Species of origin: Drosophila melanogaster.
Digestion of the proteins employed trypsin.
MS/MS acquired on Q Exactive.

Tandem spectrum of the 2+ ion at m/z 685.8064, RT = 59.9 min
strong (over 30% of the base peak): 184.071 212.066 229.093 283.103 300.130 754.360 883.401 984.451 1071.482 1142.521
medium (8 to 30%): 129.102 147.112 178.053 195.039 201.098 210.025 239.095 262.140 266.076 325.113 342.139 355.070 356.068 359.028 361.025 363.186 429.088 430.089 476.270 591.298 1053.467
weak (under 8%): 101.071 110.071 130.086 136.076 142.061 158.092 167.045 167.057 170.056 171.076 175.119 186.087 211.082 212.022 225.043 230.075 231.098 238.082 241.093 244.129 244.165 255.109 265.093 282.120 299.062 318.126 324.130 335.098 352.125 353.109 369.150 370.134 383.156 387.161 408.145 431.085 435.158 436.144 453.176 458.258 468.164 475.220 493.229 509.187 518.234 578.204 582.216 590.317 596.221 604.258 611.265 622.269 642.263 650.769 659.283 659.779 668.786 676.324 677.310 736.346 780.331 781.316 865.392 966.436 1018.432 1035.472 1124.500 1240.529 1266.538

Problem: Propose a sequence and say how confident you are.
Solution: NNASTEYDLTDK (confidence 99%)

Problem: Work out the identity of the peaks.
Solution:
229.093 → b(2)
1071.482 → y(9)
1142.521 → y(10)
300.130 → b(3)
984.451 → y(8)
212.066 → b(2)-NH3
754.360 → y(6)
283.103 → b(3)-NH3
883.401 → y(7)
363.186 → y(3)
476.270 → y(4)
591.298 → y(5)
262.140 → y(2)
129.102 → y(1)-H2O
147.112 → y(1)
201.098 → a(2)
1053.467 → y(9)-H2O
865.392 → y(7)-H2O
370.134 → b(4)-NH3
282.120 → b(3)-H2O
158.092 → int NA-CO
130.086 → y(1)-NH3
1124.500 → y(10)-H2O
231.098 → int TE
966.436 → y(8)-H2O
186.087 → int NA
493.229 → int YDLT
387.161 → b(4)
136.076 → immonium Y
458.258 → y(4)-H2O
509.187 → int TEYD
369.150 → b(4)-H2O
211.082 → b(2)-H2O
244.129 → y(2)-H2O
736.346 → y(6)-H2O